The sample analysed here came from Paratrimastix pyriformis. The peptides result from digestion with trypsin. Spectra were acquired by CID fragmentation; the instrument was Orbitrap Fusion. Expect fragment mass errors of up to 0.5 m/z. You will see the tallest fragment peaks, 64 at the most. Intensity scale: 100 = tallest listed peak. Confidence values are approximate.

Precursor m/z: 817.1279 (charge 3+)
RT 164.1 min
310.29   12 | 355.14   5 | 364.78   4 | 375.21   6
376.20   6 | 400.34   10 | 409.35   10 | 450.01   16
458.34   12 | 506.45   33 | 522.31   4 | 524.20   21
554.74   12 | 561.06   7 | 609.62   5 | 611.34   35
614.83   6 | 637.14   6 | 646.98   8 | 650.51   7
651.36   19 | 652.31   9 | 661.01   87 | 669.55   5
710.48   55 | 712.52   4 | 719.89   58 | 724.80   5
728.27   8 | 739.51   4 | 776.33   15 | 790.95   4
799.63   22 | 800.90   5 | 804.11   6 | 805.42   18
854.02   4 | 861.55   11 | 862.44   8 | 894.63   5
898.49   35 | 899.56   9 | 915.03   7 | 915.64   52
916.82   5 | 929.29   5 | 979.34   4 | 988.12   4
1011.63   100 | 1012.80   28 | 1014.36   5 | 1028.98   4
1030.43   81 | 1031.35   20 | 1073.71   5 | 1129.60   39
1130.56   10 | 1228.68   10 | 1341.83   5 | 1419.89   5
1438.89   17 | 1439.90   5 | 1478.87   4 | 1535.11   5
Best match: [+229.1629]-LWAQAVLPLVVDPEQSVAER
Posterior probability: 99%
Mass error: +1.6 ppm | Intensity explained: 77% | Protein: Non-SMC condensin II complex subunit D3 L homeolog (PAPYR_733, A0ABQ8V0W3) | Organism: Paratrimastix pyriformis | Measured neutral mass: 2448.362 Da | Stretches of unproven order: L1-Q4, P13-V17, E19-R20
Annotation: 375.21 is y3, 915.64 is y8, 458.34 is y8²⁺, 1030.43 is y9, 1129.60 is y10, 1228.68 is y11, 614.83 is y11²⁺, 1341.83 is y12, 1438.89 is y13, 719.89 is y13²⁺, 776.33 is y14²⁺, 861.55 is y16²⁺, 728.27 is b4, 799.63 is b5, 400.34 is b5²⁺, 898.49 is b6, 450.01 is b6²⁺, 1011.63 is b7, 506.45 is b7²⁺, 611.34 is b9²⁺, 661.01 is b10²⁺, 1419.89 is b11, 710.48 is b11²⁺, 1535.11 is b12, 1073.71 is b18²⁺, 899.56 is b6 isotope, 916.82 is y8 isotope, 1012.80 is b7 isotope, 1031.35 is y9 isotope, 1130.56 is y10 isotope, 1439.90 is y13 isotope